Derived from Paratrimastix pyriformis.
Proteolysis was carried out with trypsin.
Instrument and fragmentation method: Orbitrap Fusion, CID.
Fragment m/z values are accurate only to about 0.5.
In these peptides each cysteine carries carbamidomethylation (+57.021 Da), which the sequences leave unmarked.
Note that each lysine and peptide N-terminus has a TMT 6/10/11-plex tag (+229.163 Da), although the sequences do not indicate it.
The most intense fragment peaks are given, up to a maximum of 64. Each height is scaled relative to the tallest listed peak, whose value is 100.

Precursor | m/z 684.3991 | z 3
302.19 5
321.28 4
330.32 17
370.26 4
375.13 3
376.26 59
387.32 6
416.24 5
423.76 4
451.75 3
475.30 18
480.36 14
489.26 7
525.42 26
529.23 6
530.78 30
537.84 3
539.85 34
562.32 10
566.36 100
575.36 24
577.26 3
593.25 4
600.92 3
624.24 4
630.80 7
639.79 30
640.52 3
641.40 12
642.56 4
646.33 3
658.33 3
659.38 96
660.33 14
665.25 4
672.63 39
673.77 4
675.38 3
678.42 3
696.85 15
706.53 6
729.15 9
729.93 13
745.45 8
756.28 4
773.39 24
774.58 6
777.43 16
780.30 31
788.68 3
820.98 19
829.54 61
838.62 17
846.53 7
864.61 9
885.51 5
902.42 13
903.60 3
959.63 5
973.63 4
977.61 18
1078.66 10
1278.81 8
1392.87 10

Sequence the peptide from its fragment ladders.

The 3+ precursor ion, m/z 684.3991, has neutral mass 2050.175 Da.

Take water plus a proton (19.018) as the start and read the y series from the C-terminus:
y1 376.26: +357.24 = K(+229.16)
y2 475.30: +99.04 = V
y3 562.32: +87.02 = S
y4 659.38: +97.06 = P
y5 773.39: +114.01 = N
y6 902.42: +129.03 = E
y7 973.63: +71.21 = A
Step from the last y ion to MH+: 1077.55 = unidentified residues

b series, N-terminal residue first, counted from a proton (1.007):
b 593.25: +592.24 = unidentified residues
b 706.53: +113.28 = L/I
b 777.43: +70.90 = A
b 864.61: +87.18 = S
b 977.61: +113.00 = L/I
b 1078.66: +101.05 = T
b 1278.81: +200.15 = a gap consistent with A + E, or L/I + S, or T + V

Result: [592.24 Da]LASLTAENPSVK, incomplete where a mass is shown. L = Leu or Ile.

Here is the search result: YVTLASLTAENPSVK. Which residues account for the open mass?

Gap 592.24 -> [+229.1629]-YVT (592.342)
Peptide mass: 2050.172 Da (calculated).

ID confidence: 99%
Labelled peaks:
| m/z | ion |
|---|---|
| 566.36 | b9-H2O++ |
| 659.38 | y4 |
| 829.54 | b14-H2O++ |
| 376.26 | y1 |
| 539.85 | b8++ |
| 780.30 | y13++ |
| 530.78 | b8-H2O++ |
| 639.79 | b10++ |
| 575.36 | b9++ or b3-H2O |
| 773.39 | y5 |
| 820.98 | y14-H2O++ |
| 977.61 | b7 |
| 475.30 | y2 |
| 838.62 | b14++ |
| 330.32 | y4++ |
| 777.43 | b5 |
| 696.85 | b11++ |
| 660.33 | y4 iso1 |
| 480.36 | b7-H2O++ |
| 729.93 | y12++ |
| 902.42 | y6 |
| 641.40 | y4-H2O |
| 562.32 | y3 |
| 1078.66 | b8 |
| 864.61 | b6 |
| 745.45 | b12++ |
| 1278.81 | b10 |
| 489.26 | b7++ |
| 846.53 | b6-H2O |
| 630.80 | b10-H2O++ |
| 774.58 | y5 iso1 |
| 387.32 | y5++ |
| 706.53 | b4 |
| 885.51 | y6-NH3 |
| 642.56 | y4-H2O iso1 |
| 593.25 | b3 |
| 973.63 | y7 |
| 903.60 | y6 iso1 |
| 537.84 | y8++ |
| 451.75 | y6++ |